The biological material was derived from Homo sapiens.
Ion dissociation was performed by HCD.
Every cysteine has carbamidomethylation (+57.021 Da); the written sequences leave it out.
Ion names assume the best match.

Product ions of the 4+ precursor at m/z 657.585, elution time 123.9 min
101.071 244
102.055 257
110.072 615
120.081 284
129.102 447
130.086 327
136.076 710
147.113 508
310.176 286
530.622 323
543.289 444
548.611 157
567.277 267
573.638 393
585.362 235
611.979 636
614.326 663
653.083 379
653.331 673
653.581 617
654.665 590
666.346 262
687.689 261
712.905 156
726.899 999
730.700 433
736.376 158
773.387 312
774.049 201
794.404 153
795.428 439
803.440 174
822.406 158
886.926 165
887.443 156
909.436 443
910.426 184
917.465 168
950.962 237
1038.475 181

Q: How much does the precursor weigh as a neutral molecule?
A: In daltons, 2626.311, from (m/z − 1.00728) × 4.

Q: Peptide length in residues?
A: Its length is 22 residues.

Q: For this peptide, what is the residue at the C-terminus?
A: Residue: lysine (K).

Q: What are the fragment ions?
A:
147.113  y1+ +K
310.176  y2+ +Y
567.277  y4+ +EQ
666.346  y5+ +V
794.404  y6+ +Q
909.436  y7+ +D
1038.475  y8+ +E
822.406  y13++
548.611  y13+++
886.926  y14++ +E
950.962  y15++ +Q
543.289  b5+
614.326  b6+ +A
726.899  b13++
795.428  b14++ +H
530.622  b14+++
573.638  b15+++ +E
917.465  b16++ +D
611.979  b16+++
654.665  b17+++ +Q
687.689  b18+++ +V
730.700  b19+++ +E
773.387  b20+++ +Q
129.102  y1-H2O+
130.086  y1-NH3+
653.083  precursor-H2O++++
653.331  precursor-NH3++++
101.071  immonium Q
102.055  immonium E
110.072  immonium H
136.076  immonium Y
653.581  precursor-NH3++++ isotope

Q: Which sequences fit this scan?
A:
1) SRLADALQELRAQHEDQVEQYK (99%)

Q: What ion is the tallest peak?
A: m/z 726.899 corresponds to b13++, i.e. the first 13 residues (SRLADALQELRAQ), charge 2+.

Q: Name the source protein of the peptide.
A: Prelamin-A/C (LMNA, P02545), residues 239 to 260.